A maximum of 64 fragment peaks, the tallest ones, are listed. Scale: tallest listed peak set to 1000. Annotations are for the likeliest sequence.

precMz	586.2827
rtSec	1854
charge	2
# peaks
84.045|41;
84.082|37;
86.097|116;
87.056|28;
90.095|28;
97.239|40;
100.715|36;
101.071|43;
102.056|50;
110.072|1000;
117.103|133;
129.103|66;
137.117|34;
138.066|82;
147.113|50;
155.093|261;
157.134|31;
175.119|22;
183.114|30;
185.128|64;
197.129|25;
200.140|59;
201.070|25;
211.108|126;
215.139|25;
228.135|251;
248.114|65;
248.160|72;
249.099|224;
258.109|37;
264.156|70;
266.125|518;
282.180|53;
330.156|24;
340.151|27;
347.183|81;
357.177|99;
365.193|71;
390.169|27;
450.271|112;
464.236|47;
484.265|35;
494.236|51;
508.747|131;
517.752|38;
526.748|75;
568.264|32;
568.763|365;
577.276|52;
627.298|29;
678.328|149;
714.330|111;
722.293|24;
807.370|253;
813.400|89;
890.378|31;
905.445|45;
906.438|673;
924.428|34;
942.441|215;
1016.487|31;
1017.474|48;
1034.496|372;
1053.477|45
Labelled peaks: immonium H = 110.072, y7 = 906.438, b2 = 266.125, y8 = 1034.496, y6 = 807.370, int QV = 228.135, b2-NH3 = 249.099, y5 = 678.328, y8-H2O 2+ = 508.747, y4 = 450.271, int QVE = 357.177, b3-H2O = 347.183, b3 = 365.193, b2-H2O = 248.114, y1 = 185.128, int QV-CO = 200.140, y2 = 282.180, prec-H2O 2+ = 577.276, b4 = 494.236, immonium E = 102.056, y8-NH3 = 1017.474, immonium Q = 101.071, immonium E-H2O = 84.045, y8 2+ = 517.752, y8-H2O = 1016.487, b7 = 890.378, b5 = 722.293
Putative IDs:
* HQVEC[+125.0477]PAPR[+10.0083] (99%)
Chemical formula: C43[13C]6H76N12[15N]4O15S
Precursor mass error: +2.5 ppm
Matched intensity: 64%
Backbone bonds with an ion: 7 of 8
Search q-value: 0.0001
Order not fixed by the main ion series: P6-A7

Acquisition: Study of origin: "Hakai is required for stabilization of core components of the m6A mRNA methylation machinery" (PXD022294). The specimen is from Drosophila melanogaster. Sample details: strain: S2R+; material: cells; silac mix: Hakai knockdown (heavy) vs lacZ control knockdown (light), forward. Digestion: trypsin. Acquisition: HCD on Q Exactive Plus.